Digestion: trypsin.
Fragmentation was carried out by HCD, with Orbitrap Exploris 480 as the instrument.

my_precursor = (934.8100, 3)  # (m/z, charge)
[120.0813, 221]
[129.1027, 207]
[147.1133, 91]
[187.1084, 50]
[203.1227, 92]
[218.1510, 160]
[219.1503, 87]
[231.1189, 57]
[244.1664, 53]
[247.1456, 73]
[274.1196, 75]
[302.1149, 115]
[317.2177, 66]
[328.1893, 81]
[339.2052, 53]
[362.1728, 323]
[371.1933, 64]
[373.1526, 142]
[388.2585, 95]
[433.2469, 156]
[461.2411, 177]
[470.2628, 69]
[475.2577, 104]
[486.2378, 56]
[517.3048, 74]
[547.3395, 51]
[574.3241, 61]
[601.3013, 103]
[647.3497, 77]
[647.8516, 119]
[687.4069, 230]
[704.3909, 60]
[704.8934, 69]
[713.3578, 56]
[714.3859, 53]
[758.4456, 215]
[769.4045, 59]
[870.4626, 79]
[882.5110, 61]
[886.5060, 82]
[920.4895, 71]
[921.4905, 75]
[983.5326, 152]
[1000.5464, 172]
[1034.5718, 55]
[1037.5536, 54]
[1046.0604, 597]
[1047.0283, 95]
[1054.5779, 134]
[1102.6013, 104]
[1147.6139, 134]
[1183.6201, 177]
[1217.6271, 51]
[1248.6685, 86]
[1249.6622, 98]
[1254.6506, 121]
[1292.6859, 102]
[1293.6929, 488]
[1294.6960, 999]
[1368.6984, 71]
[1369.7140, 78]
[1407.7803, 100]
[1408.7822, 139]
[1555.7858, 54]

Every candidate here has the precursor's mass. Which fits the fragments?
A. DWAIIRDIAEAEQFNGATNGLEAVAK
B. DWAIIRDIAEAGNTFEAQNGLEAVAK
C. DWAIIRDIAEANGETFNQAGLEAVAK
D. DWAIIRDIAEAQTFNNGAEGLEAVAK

Final answer: C, DWAIIRDIAEANGETFNQAGLEAVAK.

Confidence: firm
Fragment matches: 147.1133 [y1] | 218.1510 [y2] | 317.2177 [y3] | 388.2585 [y4] | 517.3048 [y5] | 687.4069 [y7] | 758.4456 [y8] | 886.5060 [y9] | 1000.5464 [y10] | 1147.6139 [y11] | 1248.6685 [y12] | 302.1149 [b2] | 373.1526 [b3] | 486.2378 [b4] | 870.4626 [b7] | 983.5326 [b8] | 1054.5779 [b9] | 1183.6201 [b10] | 1254.6506 [b11] | 1368.6984 [b12] | 713.3578 [b13(2+)] | 129.1027 [y1-H2O] | 1037.5536 [b9-NH3] | 274.1196 [a2] | 371.1933 [AGLE internal] | 120.0813 [immonium F] | 1249.6622 [y12 M+1]
Likely co-fragmented peptide: FVDVLPYLNTSESLLR (2+, m/z 933.51): 247.1456 [b2] | 362.1728 [b3] | 461.2411 [b4] | 574.3241 [b5] | 1292.6859 [y11]